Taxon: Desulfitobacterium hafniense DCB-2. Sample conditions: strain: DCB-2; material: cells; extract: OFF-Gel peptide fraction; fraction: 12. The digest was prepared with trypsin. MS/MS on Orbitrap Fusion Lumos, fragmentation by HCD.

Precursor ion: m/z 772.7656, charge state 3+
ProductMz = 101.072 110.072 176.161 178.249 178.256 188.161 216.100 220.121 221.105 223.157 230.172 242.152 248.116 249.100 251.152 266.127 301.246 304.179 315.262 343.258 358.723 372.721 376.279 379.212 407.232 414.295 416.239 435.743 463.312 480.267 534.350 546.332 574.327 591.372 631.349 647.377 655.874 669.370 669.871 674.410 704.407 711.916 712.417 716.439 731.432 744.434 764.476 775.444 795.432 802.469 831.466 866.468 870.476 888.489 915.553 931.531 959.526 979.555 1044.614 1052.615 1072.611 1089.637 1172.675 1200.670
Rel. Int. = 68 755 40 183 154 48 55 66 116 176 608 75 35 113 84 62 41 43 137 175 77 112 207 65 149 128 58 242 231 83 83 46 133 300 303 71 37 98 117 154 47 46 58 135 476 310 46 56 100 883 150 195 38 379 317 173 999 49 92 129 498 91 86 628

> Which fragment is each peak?
376.279 y1+, 534.350 y3+, 591.372 y4+, 795.432 y6+, 866.468 y7+, 979.555 y8+, 343.258 b1+, 414.295 b2+, 574.327 b3+, 631.349 b4+, 744.434 b5+, 831.466 b6+, 888.489 b7+, 959.526 b8+, 1072.611 b9+, 1200.670 b10+, 669.370 b11++, 674.410 y5-CH4SO+, 731.432 y6-CH4SO+, 802.469 y7-CH4SO+, 915.553 y8-CH4SO+, 1052.615 y9-CH4SO+, 870.476 b7-H2O+, 315.262 a1+, 546.332 a3+, 716.439 a5+, 931.531 a8+, 1044.614 a9+, 1172.675 a10+, 216.100 internal SGA, 223.157 internal HL-CO, 242.152 internal IQ, 251.152 internal HL, 266.127 internal QH, 379.212 internal IQH, 101.072 Q immonium, 110.072 H immonium, 230.172 whole tag, 669.871 b11++ isotope

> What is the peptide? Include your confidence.
  (tmt)-IAC(cam)GISGAIQHLAGM(ox)GSAK(tmt), confident